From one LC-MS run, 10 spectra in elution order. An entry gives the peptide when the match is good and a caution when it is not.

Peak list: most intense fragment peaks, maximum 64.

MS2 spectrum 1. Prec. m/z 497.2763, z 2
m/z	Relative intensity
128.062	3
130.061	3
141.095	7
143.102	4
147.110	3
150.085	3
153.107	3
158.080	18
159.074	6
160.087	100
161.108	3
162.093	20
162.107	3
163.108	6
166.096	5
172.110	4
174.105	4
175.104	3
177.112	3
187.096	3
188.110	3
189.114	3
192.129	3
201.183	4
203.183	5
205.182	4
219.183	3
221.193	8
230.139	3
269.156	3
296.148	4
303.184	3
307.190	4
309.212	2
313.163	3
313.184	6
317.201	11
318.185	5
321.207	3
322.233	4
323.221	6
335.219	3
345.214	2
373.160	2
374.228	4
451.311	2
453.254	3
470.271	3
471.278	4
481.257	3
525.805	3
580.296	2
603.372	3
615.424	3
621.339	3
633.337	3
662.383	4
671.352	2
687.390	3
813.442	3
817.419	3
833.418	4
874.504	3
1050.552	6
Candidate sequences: unidentified
Measured neutral mass: 992.538 Da

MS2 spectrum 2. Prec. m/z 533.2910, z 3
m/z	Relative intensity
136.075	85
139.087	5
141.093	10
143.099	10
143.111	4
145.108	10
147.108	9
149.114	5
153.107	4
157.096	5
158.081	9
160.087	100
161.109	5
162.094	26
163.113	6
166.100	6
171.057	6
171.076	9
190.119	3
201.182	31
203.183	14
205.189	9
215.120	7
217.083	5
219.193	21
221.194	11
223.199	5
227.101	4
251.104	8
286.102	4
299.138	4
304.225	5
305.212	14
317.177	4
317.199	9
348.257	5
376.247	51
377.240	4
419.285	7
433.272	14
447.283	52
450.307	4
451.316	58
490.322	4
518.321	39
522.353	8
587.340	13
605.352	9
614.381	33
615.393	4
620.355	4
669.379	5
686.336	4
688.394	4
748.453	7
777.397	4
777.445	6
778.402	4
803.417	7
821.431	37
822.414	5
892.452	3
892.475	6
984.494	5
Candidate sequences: {"(itraq8)-AAASTDYYK(itraq8)": "99%"}
PTMs: an iTRAQ 8-plex tag on the N-terminus and an iTRAQ 8-plex tag on K9 | Cleavages seen: 8 of 8 | From protein: Pyruvate dehydrogenase E1 component subunit alpha, somatic form, mitochondrial (Pdha1, P35486) | Measured neutral mass: 1596.851 Da
Peak labels: y1 = 451.316 | y2 = 614.381 | y3 = 777.445 | y4 = 892.475 | b1 = 376.247 | b2 = 447.283 | b3 = 518.321 | b4 = 605.352 | b6 = 821.431 | b7 = 984.494 | b4-H2O = 587.340 | b5-H2O = 688.394 | b6-H2O = 803.417 | a1 = 348.257 | a2 = 419.285 | a3 = 490.322 | int(TD) = 217.083 | imm(Y) = 136.075 | tag ion = 305.212

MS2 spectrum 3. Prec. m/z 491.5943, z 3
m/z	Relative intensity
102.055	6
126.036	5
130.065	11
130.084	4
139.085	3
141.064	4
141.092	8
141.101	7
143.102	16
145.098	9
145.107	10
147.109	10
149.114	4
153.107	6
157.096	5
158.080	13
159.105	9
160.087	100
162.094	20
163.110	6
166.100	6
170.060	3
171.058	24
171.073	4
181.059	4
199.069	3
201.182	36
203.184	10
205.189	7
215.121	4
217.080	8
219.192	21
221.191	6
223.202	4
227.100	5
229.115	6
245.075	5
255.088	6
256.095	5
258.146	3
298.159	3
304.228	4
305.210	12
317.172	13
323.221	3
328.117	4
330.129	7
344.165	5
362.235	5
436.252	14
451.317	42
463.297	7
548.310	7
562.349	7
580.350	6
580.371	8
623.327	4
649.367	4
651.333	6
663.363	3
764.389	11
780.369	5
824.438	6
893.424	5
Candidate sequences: {"(itraq8)-WGTDEEK(itraq8)": "95%"}
PTMs: an iTRAQ 8-plex tag on the N-terminus and an iTRAQ 8-plex tag on K7 | Cleavages seen: 5 of 6 | From protein: Annexin A5 (Anxa5, P48036) | Measured neutral mass: 1471.761 Da
Peak labels: y1 = 451.317 | y2 = 580.350 | y4 = 824.438 | b2 = 548.310 | b3 = 649.367 | b4 = 764.389 | b5 = 893.424 | y2-H2O = 562.349 | a1 = 463.297 | imm(E) = 102.055 | tag ion = 305.210

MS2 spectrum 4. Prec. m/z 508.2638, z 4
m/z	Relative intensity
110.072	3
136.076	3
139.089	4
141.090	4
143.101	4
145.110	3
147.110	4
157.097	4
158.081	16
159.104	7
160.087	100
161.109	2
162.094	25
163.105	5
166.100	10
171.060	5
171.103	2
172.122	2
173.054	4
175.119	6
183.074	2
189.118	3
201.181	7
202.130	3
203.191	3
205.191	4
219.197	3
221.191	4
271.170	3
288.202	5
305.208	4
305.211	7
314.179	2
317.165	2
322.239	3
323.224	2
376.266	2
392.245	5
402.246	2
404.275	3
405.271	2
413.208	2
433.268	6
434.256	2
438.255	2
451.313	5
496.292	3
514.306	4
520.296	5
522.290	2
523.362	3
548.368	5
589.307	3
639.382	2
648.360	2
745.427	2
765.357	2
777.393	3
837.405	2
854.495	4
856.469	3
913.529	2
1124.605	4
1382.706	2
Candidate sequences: {"(itraq8)-QSQEEPEDLRPEIR": "90%"}
PTMs: an iTRAQ 8-plex tag on the N-terminus | Cleavages seen: 9 of 13 | From protein: Bcl-2-like protein 11 (Bcl2l11, O54918) | Measured neutral mass: 2029.026 Da
Peak labels: y1 = 175.119 | y2 = 288.202 | y4 = 514.306 | y6²⁺ = 392.245 | y9 = 1124.605 | y11 = 1382.706 | b1 = 433.268 | b2 = 520.296 | b3 = 648.360 | b4 = 777.393 | y4-H2O = 496.292 | a1 = 405.271 | tag ion = 305.211

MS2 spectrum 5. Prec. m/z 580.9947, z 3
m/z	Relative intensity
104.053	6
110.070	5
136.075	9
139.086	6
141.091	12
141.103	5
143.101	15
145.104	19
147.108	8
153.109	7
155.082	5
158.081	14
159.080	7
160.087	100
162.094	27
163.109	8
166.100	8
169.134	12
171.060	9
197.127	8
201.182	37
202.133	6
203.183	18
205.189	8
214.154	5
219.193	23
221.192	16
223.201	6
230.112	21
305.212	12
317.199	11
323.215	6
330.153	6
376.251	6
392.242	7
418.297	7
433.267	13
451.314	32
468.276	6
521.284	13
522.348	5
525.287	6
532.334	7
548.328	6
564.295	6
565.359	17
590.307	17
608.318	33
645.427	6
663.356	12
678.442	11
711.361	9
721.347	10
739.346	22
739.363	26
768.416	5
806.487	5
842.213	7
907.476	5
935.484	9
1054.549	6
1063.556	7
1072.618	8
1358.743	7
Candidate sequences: {"(itraq8)-SESMPVQLNK(itraq8)": "99%"}
PTMs: an iTRAQ 8-plex tag on the N-terminus and an iTRAQ 8-plex tag on K10 | Cleavages seen: 8 of 9 | From protein: TBC1 domain family member 5 (Tbc1d5, Q80XQ2) | Measured neutral mass: 1739.962 Da
Peak labels: y1 = 451.314 | y2 = 565.359 | y3 = 678.442 | b1 = 392.242 | b2 = 521.284 | b3 = 608.318 | b4 = 739.363 | b6 = 935.484 | b7 = 1063.556 | y2-NH3 = 548.328 | b3-H2O = 590.307 | b4-H2O = 721.347 | a4 = 711.361 | imm(M) = 104.053 | tag ion = 305.212

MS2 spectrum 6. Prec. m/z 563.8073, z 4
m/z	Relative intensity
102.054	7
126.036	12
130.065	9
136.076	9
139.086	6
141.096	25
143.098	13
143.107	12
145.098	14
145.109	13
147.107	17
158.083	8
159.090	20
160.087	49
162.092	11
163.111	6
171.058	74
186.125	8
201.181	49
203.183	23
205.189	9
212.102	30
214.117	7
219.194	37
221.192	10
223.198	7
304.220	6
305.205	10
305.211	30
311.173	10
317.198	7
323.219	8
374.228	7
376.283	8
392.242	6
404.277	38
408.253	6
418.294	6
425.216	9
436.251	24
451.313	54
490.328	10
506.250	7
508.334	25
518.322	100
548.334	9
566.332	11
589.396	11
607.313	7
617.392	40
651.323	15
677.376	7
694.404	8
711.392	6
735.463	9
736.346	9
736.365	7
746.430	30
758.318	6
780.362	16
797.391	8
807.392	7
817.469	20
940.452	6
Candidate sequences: {"(itraq8)-VNVEAPNVNM(ox)EGLGGK(itraq8)": "99%"}
PTMs: an iTRAQ 8-plex tag on the N-terminus, oxidation on M10 and an iTRAQ 8-plex tag on K16 | Cleavages seen: 8 of 15 | From protein: AHNAK nucleoprotein (Ahnak, E9Q616) | Measured neutral mass: 2251.200 Da
Peak labels: y1 = 451.313 | y2 = 508.334 | y5 = 735.463 | b1 = 404.277 | b2 = 518.322 | b3 = 617.392 | b4 = 746.430 | b5 = 817.469 | y3-NH3 = 548.334 | a1 = 376.283 | a2 = 490.328 | a3 = 589.396 | imm(E) = 102.054 | tag ion = 305.211

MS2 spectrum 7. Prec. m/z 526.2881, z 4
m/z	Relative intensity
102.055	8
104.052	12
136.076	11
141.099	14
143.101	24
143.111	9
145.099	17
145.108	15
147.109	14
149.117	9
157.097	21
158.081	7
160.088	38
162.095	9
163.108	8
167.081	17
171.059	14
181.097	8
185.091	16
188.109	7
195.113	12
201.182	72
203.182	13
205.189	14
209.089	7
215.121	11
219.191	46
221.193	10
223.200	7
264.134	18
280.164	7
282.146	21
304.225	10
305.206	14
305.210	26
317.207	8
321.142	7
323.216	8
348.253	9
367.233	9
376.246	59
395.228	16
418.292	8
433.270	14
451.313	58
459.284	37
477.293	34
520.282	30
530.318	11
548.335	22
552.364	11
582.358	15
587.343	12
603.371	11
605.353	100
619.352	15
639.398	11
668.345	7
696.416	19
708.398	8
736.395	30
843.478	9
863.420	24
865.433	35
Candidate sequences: {"(itraq8)-ATAGMEPPSLFGSTK(itraq8)": "99%"}
PTMs: an iTRAQ 8-plex tag on the N-terminus and an iTRAQ 8-plex tag on K15 | Cleavages seen: 11 of 14 | From protein: Nuclear pore complex protein Nup50 (Nup50, Q9JIH2) | Measured neutral mass: 2101.123 Da
Peak labels: y1 = 451.313 | y2 = 552.364 | y3 = 639.398 | y4 = 696.416 | y5 = 843.478 | y9²⁺ = 619.352 | b1 = 376.246 | b2 = 477.293 | b3 = 548.335 | b4 = 605.353 | b5 = 736.395 | b6 = 865.433 | b2-H2O = 459.284 | b3-H2O = 530.318 | b4-H2O = 587.343 | a1 = 348.253 | a5 = 708.398 | int(PS-CO) = 157.097 | int(PS-H2O) = 167.081 | int(PS) = 185.091 | int(PP) = 195.113 | int(PPSL) = 395.228 | imm(E) = 102.055 | imm(M) = 104.052 | tag ion = 305.210

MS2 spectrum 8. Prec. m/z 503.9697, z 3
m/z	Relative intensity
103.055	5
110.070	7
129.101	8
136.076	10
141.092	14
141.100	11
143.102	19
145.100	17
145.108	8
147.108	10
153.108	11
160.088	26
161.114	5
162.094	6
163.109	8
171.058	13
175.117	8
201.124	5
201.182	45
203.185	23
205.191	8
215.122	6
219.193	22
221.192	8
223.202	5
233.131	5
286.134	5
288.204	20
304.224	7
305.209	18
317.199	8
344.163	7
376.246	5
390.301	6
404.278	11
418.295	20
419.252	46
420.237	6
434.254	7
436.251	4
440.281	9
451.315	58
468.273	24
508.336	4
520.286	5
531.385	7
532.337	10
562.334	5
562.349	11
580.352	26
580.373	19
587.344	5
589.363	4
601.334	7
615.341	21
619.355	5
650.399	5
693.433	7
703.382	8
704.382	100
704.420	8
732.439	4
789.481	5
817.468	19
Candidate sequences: {"(itraq8)-NLGDLLEK(itraq8)": "99%"}
PTMs: an iTRAQ 8-plex tag on the N-terminus and an iTRAQ 8-plex tag on K8 | Cleavages seen: 7 of 7 | From protein: Protein O-glucosyltransferase 3 (Poglut3, G5E897) | Measured neutral mass: 1508.887 Da
Peak labels: y1 = 451.315 | y2 = 580.352 | y3 = 693.433 | b1 = 419.252 | b2 = 532.337 | b3 = 589.363 | b4 = 704.382 | b5 = 817.468 | y2-H2O = 562.349 | tag ion = 305.209

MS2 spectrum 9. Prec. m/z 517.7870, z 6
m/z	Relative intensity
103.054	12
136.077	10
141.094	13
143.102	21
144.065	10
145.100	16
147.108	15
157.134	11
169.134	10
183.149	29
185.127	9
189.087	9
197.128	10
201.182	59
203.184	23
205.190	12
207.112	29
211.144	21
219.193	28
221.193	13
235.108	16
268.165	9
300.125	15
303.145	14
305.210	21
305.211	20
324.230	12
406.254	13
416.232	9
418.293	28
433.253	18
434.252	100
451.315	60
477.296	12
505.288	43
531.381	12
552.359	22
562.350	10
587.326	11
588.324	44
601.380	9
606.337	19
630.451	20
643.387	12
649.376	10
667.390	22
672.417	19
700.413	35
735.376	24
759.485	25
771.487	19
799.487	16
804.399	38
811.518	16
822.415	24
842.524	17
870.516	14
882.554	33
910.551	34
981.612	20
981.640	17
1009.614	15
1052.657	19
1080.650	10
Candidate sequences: {"(itraq8)-EATESFASDPILYRPVAVALDTK(itraq8)": "90%"}
PTMs: an iTRAQ 8-plex tag on the N-terminus and an iTRAQ 8-plex tag on K23 | Cleavages seen: 8 of 22 | From protein: Pyruvate kinase PKM (Pkm, P52480) | Measured neutral mass: 3100.678 Da
Peak labels: y1 = 451.315 | y2 = 552.359 | y3 = 667.390 | b1 = 434.252 | b2 = 505.288 | b3 = 606.337 | b4 = 735.376 | b5 = 822.415 | y3-H2O = 649.376 | b3-H2O = 588.324 | b5-H2O = 804.399 | a1 = 406.254 | a2 = 477.296 | int(PVA) = 268.165 | int(LYR) = 433.253 | int(PILYR) = 643.387 | imm(Y) = 136.077 | tag ion = 305.210

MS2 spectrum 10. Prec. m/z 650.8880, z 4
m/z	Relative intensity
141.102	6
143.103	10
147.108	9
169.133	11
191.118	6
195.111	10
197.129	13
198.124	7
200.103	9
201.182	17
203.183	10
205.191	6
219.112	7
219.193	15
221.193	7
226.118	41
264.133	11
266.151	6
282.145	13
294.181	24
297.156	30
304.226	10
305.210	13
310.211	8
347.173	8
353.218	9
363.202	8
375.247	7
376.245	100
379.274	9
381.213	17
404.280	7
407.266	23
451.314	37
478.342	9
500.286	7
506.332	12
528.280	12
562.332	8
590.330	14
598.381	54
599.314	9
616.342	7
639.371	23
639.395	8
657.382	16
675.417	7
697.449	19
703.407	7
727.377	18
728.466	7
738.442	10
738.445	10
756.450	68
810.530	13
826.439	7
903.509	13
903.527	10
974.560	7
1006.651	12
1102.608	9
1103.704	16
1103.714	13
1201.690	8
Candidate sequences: {"(itraq8)-APPSVFAQVPQAPPVLVFK(itraq8)": "99%"}
PTMs: an iTRAQ 8-plex tag on the N-terminus and an iTRAQ 8-plex tag on K19 | Cleavages seen: 13 of 18 | From protein: Aspartate aminotransferase, cytoplasmic (Got1, P05201) | Measured neutral mass: 2599.523 Da
Peak labels: y1 = 451.314 | y2 = 598.381 | y3 = 697.449 | y4 = 810.530 | y6 = 1006.651 | y7 = 1103.714 | b1 = 376.245 | b4 = 657.382 | b5 = 756.450 | b6 = 903.527 | b7 = 974.560 | b8 = 1102.608 | b9 = 1201.690 | b4-H2O = 639.371 | b5-H2O = 738.445 | int(FA-CO) = 191.118 | int(PP) = 195.111 | int(AQ) = 200.103 | int(FA) = 219.112 | int(PQ) = 226.118 | int(PPV) = 294.181 | int(PVL) = 310.211 | int(PPSV) = 381.213 | int(PPVLV) = 506.332 | int(PPSVF) = 528.280 | int(PPSVFA) = 599.314 | tag ion = 305.210

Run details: Species: Mus musculus. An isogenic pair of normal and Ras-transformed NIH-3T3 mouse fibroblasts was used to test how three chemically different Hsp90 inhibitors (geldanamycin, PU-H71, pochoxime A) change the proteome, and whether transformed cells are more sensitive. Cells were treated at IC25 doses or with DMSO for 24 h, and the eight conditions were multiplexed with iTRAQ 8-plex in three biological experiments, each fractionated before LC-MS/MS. Experimental condition: material: cultured fibroblast cells; time: 24 h treatment; medium: DMEM with 10% fetal bovine serum; mixed in run: normal NIH-3T3 and Ras-transformed NIH-3T3 cells treated with vehicle (DMSO), geldanamycin, PU-H71 or pochoxime A. Proteolysis was carried out with trypsin. Instrument: TripleTOF 5600.